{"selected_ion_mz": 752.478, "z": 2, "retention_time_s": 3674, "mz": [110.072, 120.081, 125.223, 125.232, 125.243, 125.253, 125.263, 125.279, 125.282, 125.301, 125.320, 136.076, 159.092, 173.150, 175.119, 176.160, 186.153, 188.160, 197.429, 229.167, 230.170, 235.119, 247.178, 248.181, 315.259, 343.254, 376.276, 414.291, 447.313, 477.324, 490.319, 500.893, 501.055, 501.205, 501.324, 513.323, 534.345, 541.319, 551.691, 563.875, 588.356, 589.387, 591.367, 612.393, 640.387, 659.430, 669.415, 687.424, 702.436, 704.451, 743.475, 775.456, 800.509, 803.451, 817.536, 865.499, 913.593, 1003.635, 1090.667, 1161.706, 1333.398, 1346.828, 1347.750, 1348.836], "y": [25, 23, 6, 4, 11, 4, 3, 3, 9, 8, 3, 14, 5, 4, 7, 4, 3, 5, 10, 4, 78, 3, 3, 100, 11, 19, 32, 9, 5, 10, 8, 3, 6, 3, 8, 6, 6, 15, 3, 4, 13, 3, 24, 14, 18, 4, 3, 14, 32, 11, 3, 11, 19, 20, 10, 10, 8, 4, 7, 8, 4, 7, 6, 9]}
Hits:
- (tmt)-LASSVLIGSAK(tmt) 99%
Matched intensity: 39%
Bond coverage: 10 of 10
Protein match: La ribonucleoprotein 4B (LARP4B, A0A8C5A8E4)
Position in protein: 538-548
Species: Gadus morhua
Measured neutral mass: 1502.941 Da
Stretches of unproven order: none
Identified fragments:
m/z 230.17: tag ion
m/z 315.26: a1
m/z 343.25: b1
m/z 376.28: y1
m/z 414.29: b2
m/z 447.31: y2
m/z 501.32: b3
m/z 534.35: y3
m/z 588.36: b4
m/z 591.37: y4
m/z 659.43: a5
m/z 669.42: b5-H2O
m/z 687.42: b5
m/z 704.45: y5
m/z 743.48: parent-H2O(2+)
m/z 800.51: b6
m/z 817.54: y6
m/z 913.59: b7
m/z 1003.64: y8
m/z 1090.67: y9
m/z 1161.71: y10

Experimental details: Organism of origin: Gadus morhua. Liver lysed in urea, trypsin digested, TMT 10-plex labelled, high-pH reversed-phase fractionated into 8 fractions, 2-hour nano-LC gradient, Q Exactive HF. Sample details: material: liver. Protein digestion was performed with trypsin. Ion dissociation was performed by HCD.